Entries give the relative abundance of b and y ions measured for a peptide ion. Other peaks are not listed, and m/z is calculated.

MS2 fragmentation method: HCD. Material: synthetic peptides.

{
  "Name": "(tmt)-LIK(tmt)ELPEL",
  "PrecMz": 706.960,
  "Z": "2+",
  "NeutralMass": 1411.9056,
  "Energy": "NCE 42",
  "mass_to_charge": [261.145, 343.254, 358.197, 456.338, 471.823, 528.365, 576.891, 641.413, 813.596, 942.639, 957.582, 1055.723, 1070.666],
  "intensity": [2, 35, 14, 19, 100, 28, 4, 8, 5, 11, 3, 2, 2],
  "annotation": ["y2", "b1", "y3", "b2", "b4++", "b5++", "b6++", "b7++", "b3", "b4", "y6", "b5", "y7"]
}

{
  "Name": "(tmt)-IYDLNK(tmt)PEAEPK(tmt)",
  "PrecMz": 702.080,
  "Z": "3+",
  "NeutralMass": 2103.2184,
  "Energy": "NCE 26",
  "mass_to_charge": [343.254, 376.276, 450.255, 473.328, 506.318, 602.371, 603.368, 621.345, 628.884, 651.895, 673.408, 685.906, 716.416, 734.429, 742.448, 751.935, 799.961, 802.451, 816.456, 848.472, 881.493, 899.504, 1205.729],
  "intensity": [20, 3, 4, 45, 5, 6, 82, 50, 12, 3, 19, 11, 40, 6, 100, 12, 11, 8, 63, 5, 42, 43, 3],
  "annotation": ["b1", "y1", "y6++", "y2", "b2", "y3", "b6++", "b3", "y7++", "b7++", "y4", "y8++", "b8++", "b4", "y9++", "b9++", "y10++", "y5", "b10++", "b5", "y11++", "y6", "b6"]
}

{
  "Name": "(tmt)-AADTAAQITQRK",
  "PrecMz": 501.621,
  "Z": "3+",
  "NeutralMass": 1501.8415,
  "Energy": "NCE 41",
  "mass_to_charge": [147.113, 323.206, 431.272, 487.271, 532.320, 588.319, 645.404, 659.356, 730.393, 773.463, 844.500, 858.452],
  "intensity": [68, 12, 18, 71, 83, 93, 61, 100, 43, 36, 22, 20],
  "annotation": ["y1", "y5++", "y3", "b3", "y4", "b4", "y5", "b5", "b6", "y6", "y7", "b7"]
}